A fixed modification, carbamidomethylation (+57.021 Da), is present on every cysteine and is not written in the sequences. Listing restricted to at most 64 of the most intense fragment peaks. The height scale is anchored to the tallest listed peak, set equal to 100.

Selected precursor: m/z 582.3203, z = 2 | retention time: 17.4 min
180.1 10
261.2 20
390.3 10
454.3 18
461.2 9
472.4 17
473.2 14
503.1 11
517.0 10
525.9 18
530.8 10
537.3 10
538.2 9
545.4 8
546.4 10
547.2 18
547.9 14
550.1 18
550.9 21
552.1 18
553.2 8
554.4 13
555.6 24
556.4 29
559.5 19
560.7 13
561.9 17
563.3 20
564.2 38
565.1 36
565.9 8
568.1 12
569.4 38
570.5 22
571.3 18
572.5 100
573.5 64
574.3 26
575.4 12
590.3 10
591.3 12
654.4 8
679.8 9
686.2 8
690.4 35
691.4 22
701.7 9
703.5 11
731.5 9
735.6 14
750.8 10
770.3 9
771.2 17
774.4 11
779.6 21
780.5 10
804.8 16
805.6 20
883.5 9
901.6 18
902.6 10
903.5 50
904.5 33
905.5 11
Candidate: IM[Oxidation]EAITVVGSK, probability 0.98
PTMs: oxidation on M2 | Chemical formula: C50H90N12O17S | Calculated mass: 1162.6268 Da | Error: -0.6 ppm | Matched intensity: 18% | Order taken from the database: E3-A4, T6-K11
Ions assigned:
* 261.2 = b2
* 390.3 = y4 or b3
* 461.2 = b4
* 525.9 = y10(2+)
* 556.4 = b5-H2O
* 590.3 = y6
* 686.2 = y7-NH3
* 703.5 = y7
* 774.4 = b7 or y8
* 903.5 = y9
* 904.5 = y9 13C

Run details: organism=Leishmania infantum. Experimental condition: material: promastigote cells; genotype: 3xmyc-mCherry::CUL1 tagged; treatment: anti-myc pull-down, bait CUL1; extract: anti-myc immunoprecipitate, on-bead tryptic digest. Digestion protease: trypsin. MS/MS on LTQ Orbitrap Velos, fragmentation by CID. Fragment m/z values are accurate only to about 0.5.